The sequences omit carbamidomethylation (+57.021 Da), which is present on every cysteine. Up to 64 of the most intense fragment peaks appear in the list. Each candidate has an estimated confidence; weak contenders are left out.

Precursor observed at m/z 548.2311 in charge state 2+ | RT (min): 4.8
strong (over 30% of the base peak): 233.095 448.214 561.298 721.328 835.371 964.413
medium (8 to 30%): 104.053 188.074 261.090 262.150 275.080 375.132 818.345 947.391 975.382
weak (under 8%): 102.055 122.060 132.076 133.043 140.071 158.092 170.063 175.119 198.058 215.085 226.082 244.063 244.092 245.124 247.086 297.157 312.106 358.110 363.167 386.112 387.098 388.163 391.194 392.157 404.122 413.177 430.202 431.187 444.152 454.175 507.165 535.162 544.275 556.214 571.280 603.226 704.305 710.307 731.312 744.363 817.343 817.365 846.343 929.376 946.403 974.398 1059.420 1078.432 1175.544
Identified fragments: y1 (175.119) | y2 (262.150) | y3 (391.194) | y4 (448.214) | y5 (561.298) | y6 (721.328) | y7 (835.371) | y8 (964.413) | b2 (261.090) | b3 (375.132) | b4 (535.162) | y1-NH3 (158.092) | y2-NH3 (245.124) | y4-H2O (430.202) | y4-NH3 (431.187) | y5-NH3 (544.275) | y6-NH3 (704.305) | y7-H2O (817.365) | y7-NH3 (818.345) | y8-H2O (946.403) | y8-NH3 (947.391) | b3-NH3 (358.110) | a2 (233.095) | a4 (507.165) | internal EN-H2O (226.082) | internal EN (244.092) | internal NC-CO (247.086) | internal NC (275.080) | internal ENC-H2O (386.112) | internal NCL (388.163) | internal ENC (404.122) | imm E (102.055) | imm M (104.053) | imm C(cam) (133.043)
Possible sequences:
  MENCLGESR | confident
PTMs: only the fixed ones | Precursor mass error: -0.8 ppm | Intensity explained: 85% | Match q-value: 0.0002 | Precursor neutral mass: 1094.448 Da

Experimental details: Enzymatic digestion was performed using trypsin. For these measurements the instrument was Orbitrap Fusion Lumos.